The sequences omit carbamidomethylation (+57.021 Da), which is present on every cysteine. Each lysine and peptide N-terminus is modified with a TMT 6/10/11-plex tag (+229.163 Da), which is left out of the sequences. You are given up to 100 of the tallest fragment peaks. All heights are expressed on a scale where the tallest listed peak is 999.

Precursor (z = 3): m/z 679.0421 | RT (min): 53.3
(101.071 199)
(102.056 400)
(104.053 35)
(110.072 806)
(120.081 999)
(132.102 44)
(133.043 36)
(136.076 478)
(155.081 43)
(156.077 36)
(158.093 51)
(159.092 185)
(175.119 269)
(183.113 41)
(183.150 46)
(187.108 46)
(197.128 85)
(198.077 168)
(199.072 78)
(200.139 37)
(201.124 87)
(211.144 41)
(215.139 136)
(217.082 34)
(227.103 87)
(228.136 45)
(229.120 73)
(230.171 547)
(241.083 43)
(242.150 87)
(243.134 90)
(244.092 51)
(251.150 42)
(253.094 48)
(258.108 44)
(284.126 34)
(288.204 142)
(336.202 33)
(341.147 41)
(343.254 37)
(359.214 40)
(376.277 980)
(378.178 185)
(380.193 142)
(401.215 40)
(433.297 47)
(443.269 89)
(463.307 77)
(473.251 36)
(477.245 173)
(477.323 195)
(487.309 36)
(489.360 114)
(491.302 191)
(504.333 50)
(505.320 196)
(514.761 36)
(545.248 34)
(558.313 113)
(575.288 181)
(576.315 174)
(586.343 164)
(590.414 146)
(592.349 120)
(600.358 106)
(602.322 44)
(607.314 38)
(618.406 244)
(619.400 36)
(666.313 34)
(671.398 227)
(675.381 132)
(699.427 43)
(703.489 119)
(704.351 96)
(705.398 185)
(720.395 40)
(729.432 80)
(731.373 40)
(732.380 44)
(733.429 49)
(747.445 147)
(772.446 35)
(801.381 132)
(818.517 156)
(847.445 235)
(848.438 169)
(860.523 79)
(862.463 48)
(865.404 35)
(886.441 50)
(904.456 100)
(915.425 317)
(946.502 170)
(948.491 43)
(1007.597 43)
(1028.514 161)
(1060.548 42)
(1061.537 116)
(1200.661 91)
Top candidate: EESPENLFLELEK, probability 0.99
Modifications: only the fixed ones | Chemical formula: C86[13C]8H149N17[15N]2O30 | Theoretical neutral mass: 2034.0927 Da | Mass error: +5.8 ppm | Matched intensity: 35% | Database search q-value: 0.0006 | Source protein: Protein virilizer homolog (VIRMA, Q69YN4) | Location: 1446-1458 | Species: Homo sapiens | Residues whose order the peaks leave open: E2-S3, P4-E5
Peak identities: 102.056 (immonium E), 120.081 (immonium F), 230.171 (intact tag), 341.147 (internal PEN), 359.214 (b1), 376.277 (y1), 487.309 (y2-H2O), 505.320 (y2), 575.288 (b3), 618.406 (y3), 729.432 (y4-H2O), 747.445 (y4), 801.381 (b5), 860.523 (y5), 915.425 (b6), 1007.597 (y6), 1028.514 (b7)

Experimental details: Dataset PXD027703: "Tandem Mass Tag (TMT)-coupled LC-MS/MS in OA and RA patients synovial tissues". Taxonomy: Homo sapiens. Conditions of this sample: run type: fraction series; material: synovial tissue; mixed groups: rheumatoid arthritis pools and osteoarthritis pools; extract: high pH reversed-phase peptide fraction. Proteins were subjected to digestion with trypsin. Instrument: Q Exactive (fragmentation by HCD).